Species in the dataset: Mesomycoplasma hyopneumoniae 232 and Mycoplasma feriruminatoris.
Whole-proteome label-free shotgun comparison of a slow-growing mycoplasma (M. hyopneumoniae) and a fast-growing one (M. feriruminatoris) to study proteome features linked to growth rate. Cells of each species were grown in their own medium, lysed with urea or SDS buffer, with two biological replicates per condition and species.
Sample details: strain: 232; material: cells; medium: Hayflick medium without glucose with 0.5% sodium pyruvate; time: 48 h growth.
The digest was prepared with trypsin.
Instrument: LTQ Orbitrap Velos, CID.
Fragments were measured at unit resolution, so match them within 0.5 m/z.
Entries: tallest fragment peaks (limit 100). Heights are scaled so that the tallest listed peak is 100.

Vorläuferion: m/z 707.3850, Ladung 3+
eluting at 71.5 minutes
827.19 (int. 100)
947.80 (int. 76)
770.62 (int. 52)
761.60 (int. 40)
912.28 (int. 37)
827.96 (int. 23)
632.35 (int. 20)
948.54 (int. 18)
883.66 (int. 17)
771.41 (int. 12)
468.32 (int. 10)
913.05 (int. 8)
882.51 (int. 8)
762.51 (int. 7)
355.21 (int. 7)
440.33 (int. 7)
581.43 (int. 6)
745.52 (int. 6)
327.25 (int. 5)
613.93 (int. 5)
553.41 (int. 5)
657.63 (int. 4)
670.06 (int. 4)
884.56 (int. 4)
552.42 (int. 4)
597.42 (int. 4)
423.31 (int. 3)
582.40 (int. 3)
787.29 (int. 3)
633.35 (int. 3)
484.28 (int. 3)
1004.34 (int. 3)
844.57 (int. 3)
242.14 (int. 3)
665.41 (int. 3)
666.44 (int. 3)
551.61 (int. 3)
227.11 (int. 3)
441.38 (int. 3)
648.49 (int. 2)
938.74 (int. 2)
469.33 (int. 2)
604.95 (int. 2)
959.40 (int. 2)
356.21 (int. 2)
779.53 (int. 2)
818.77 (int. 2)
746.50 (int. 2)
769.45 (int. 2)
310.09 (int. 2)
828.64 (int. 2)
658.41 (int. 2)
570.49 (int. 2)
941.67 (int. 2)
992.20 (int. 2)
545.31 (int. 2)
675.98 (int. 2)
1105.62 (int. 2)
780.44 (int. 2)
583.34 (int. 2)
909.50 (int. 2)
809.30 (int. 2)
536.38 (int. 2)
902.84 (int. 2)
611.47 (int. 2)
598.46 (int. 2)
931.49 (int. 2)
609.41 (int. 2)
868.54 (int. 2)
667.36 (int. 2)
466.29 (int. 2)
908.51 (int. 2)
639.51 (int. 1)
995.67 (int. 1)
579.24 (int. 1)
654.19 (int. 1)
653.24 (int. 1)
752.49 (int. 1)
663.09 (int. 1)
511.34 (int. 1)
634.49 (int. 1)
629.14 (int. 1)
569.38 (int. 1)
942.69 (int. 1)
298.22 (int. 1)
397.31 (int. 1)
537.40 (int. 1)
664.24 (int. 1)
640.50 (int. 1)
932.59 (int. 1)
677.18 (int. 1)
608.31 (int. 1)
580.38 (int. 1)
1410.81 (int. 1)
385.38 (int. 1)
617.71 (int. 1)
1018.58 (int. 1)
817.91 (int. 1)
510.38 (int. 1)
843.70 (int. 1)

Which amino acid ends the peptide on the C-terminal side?
R = arginine.

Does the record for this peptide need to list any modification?
Modifications to report: none.

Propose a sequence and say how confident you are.
ILAGLIEPSSGSIHISQNQR
Estimated probability: 99%
Other contenders: none

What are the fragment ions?
y5 = 632.35, y7 = 882.51, y11 2+ = 613.93, y12 2+ = 657.63, y14 2+ = 770.62, y15 2+ = 827.19, y16 2+ = 883.66, y17 2+ = 912.28, y18 2+ = 947.80, y19 2+ = 1004.34, b2 = 227.11, b4 = 355.21, b5 = 468.32, b6 = 581.43, y11-H2O 2+ = 604.95, y12-H2O 2+ = 648.49, y14-H2O 2+ = 761.60, a4 = 327.25, a5 = 440.33, a6 = 553.41, b4 M+1 = 356.21, b5 M+1 = 469.33, y5 M+1 = 633.35

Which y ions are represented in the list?
y5, y7, y11, y12, y14, y15, y16, y17, y18 and y19.

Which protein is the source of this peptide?
ABC transporter ATP binding protein (mhp171, Q601N1, Mesomycoplasma hyopneumoniae), residues 46 to 65.

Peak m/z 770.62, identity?
m/z 770.62 is labelled y14 2+, which refers to the last 14 residues (EPSSGSIHISQNQR), charge 2+.

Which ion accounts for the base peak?
m/z 827.19 is due to y15 2+, that is, the last 15 residues (IEPSSGSIHISQNQR), charge 2+.